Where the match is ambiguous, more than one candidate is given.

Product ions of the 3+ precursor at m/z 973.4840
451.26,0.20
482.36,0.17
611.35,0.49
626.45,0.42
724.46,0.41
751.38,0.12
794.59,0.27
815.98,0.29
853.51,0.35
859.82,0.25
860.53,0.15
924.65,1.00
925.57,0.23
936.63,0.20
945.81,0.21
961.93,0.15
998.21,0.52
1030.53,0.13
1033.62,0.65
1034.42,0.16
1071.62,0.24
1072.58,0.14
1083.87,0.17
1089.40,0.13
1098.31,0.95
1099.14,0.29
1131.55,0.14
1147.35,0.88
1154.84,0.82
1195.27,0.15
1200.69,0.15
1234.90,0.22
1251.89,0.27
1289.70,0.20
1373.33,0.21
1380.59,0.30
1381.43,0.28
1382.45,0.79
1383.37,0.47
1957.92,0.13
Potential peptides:
  (+304.21)-AIHPGC(+57.02)GFLSENMEFAELC(+57.02)K(+304.21) (99%)
Calculated mass: 2917.4422 Da
Bond coverage: 10 of 19
From protein: Methylcrotonoyl-CoA carboxylase subunit alpha, mitochondrial (MCCC1, Q96RQ3)
Residues: 124-143
Organism: Homo sapiens
Measured neutral mass: 2917.430 Da
Order not fixed by the main ion series: A1-H3, P4-G7, F8-N12
Annotated peaks: 924.65: b14 2+ or y5, 1098.31: b17 2+ or y16 2+, 1147.35: y17 2+, 1154.84: b18 2+, 1033.62: b16 2+, 998.21: b15 2+, 611.35: y2, 626.45: b3, 724.46: y3, 853.51: y4, 794.59: b12 2+, 859.82: b13 2+, 1071.62: y6, 1234.90: b19 2+, 451.26: y1, 1200.69: y7, 961.93: y13 2+, 1072.58: y6 13C

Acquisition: The sample was sourced from Homo sapiens. Recorded for this sample: strain: HEK293A; material: cells; extract: streptavidin pulldown of biotinylated proteins; multiplexed conditions: Galphaq(Q209L)-TurboID, Galphaq(wild type)-TurboID, TurboID-CaaX control. Protease used: trypsin. How were the spectra acquired? On Orbitrap Fusion, using CID. Low-resolution MS/MS; allow 0.5 m/z on fragment masses.